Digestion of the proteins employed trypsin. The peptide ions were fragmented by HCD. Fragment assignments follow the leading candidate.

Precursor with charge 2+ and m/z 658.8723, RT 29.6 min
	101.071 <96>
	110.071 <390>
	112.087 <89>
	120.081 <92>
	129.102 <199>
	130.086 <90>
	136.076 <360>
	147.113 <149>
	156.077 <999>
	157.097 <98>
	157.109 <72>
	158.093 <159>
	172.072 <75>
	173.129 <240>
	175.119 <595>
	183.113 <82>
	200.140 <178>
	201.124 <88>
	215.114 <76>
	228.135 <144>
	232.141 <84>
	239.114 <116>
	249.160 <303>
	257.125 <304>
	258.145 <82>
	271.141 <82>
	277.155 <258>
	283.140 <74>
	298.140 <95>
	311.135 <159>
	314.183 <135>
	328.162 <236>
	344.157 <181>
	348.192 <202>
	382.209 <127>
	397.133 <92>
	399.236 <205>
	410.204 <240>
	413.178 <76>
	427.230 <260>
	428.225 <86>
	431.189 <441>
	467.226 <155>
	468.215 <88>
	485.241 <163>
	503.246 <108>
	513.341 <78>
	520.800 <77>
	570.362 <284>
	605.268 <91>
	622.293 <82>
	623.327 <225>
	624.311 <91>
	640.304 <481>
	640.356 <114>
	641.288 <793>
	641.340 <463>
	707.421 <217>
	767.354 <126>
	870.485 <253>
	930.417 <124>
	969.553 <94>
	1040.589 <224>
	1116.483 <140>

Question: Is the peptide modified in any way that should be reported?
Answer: No.

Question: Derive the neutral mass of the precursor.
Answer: With 1.00728 as the proton mass, (m/z − 1.00728) × 2 = 1315.730 Da.

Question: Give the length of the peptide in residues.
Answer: Length: 12 residues.

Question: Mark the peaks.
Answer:
110.07 → immonium H
136.08 → immonium Y
249.16 → a2+
570.36 → y6+
427.23 → y8-NH3++
277.16 → b2+
870.49 → y8+
1040.59 → y10+
707.42 → y7+
348.19 → b3+
129.10 → y1-H2O+
147.11 → y1+
969.55 → y9+
130.09 → y1-NH3+
513.34 → y5+
520.80 → y10++

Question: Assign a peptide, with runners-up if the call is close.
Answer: LYAVYHGPVGLK
P(correct): 0.99
Competing matches: nothing close

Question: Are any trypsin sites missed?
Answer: Count: 0.

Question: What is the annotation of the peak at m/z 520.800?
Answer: The signal at m/z 520.800 is annotated y10++: the last 10 residues (AVYHGPVGLK), charge 2+.

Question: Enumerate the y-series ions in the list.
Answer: y1, y5, y6, y7, y8, y9 and y10.